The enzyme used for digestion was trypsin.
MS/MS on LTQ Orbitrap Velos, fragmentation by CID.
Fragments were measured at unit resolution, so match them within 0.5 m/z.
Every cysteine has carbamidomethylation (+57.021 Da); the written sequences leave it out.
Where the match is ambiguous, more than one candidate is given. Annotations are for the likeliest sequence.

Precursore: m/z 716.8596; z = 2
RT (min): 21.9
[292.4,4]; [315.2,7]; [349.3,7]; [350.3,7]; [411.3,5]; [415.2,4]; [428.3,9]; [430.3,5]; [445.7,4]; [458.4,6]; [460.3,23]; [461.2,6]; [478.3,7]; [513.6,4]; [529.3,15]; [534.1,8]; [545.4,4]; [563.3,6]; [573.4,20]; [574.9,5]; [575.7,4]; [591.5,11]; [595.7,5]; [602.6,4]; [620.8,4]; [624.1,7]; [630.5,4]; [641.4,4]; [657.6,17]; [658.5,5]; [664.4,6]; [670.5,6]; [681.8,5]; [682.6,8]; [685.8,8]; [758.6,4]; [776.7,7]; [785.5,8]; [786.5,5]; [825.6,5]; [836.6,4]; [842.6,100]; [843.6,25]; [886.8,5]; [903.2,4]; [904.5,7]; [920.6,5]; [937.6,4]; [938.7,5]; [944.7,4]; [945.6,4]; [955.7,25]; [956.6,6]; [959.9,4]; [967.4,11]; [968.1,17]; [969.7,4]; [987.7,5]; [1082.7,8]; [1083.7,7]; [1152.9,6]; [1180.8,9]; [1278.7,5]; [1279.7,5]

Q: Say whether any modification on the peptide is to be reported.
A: Yes, namely a heavy SILAC label on K12.

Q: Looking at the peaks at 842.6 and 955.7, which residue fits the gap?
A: Gap: 113.1 | Match: leucine or isoleucine (L/I) | Residue mass: 113.1

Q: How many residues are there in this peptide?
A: Residues: 12.

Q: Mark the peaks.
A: 315.2 [y(2) +CK(+8)], 428.3 [y(3) +L], 529.3 [y(4) +T], 657.6 [y(5) +Q], 785.5 [y(6) +Q], 842.6 [y(7) +G], 955.7 [y(8) +L], 350.3 [b(3) +EGY], 478.3 [b(4) +Q], 591.5 [b(5) +L], 904.5 [b(8) +GQQ], 1278.7 [b(11) +TLC], 411.3 [y(3)-NH3], 825.6 [y(7)-NH3], 937.6 [y(8)-H2O], 460.3 [b(4)-H2O], 573.4 [b(5)-H2O], 630.5 [b(6)-H2O], 758.6 [b(7)-H2O], 658.5 [y(5) 13C], 786.5 [y(6) 13C], 843.6 [y(7) 13C], 956.6 [y(8) 13C]

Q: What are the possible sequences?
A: EGYQLGQQTLCK(+8)
Posterior probability: 99%

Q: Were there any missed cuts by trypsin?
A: No.

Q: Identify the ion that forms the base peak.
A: Identity of m/z 842.6: y(7) - the last 7 residues (GQQTLCK), charge 1+.